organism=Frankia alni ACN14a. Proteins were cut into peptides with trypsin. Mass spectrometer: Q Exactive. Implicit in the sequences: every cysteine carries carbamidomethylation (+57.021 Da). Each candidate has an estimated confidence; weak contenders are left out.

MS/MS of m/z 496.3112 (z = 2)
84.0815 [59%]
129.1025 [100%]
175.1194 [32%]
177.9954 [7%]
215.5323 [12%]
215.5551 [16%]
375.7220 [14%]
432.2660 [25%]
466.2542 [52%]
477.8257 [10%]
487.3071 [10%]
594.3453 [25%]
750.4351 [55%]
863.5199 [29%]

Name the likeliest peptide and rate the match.
  KLGVKPGHR (confidence 99%)

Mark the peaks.
imm K-NH3: 84.0815
y1+: 175.1194
y7++: 375.7220
y8++: 432.2660
y4+: 466.2542
prec-H2O++: 487.3071
y5+: 594.3453
y7+: 750.4351
y8+: 863.5199